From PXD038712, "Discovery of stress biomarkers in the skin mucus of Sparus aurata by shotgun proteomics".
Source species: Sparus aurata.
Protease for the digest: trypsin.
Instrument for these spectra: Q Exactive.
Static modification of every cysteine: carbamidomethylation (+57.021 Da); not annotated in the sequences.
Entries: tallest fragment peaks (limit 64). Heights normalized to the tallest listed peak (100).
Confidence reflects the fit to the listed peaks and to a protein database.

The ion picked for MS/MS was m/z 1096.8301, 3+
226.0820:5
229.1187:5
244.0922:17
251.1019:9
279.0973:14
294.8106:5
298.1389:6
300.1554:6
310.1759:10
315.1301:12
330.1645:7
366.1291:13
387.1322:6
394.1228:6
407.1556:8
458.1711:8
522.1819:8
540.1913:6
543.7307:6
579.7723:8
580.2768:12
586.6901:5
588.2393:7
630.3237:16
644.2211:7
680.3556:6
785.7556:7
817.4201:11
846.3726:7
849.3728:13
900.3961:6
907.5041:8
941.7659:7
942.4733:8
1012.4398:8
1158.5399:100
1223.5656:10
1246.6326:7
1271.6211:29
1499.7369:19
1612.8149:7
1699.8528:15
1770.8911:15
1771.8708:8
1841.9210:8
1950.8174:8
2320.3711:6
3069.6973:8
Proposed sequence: SSSYDYDALDQAMAASIEVLPEDHQELYK [probable, 90%]
Calculated monoisotopic mass: 3287.4816 Da | Mass error: -4.0 ppm | Share of listed intensity explained: 66% | Bonds covered: 11 of 28 | Stretches of unproven order: S1-D5, Y6-M13, E18-V19, P21-D23, Q25-L27, Y28-K29
Assignments:
- int. LD, 229.1187
- b3-18, 244.0922
- int. SY, 251.1019
- int. YD, 279.0973
- int. DAL, 300.1554
- y2, 310.1759
- int. DQA, 315.1301
- int. SIE, 330.1645
- int. SYD, 366.1291
- int. DYD, 394.1228
- b4-18, 407.1556
- b5-18, 522.1819
- b5, 540.1913
- y9^2+, 579.7723
- y9^2+ 13C, 580.2768
- y5, 680.3556
- y6, 817.4201
- y9, 1158.5399
- y10, 1271.6211
- y12, 1499.7369
- y13, 1612.8149
- y14, 1699.8528
- y15, 1770.8911
- y16, 1841.9210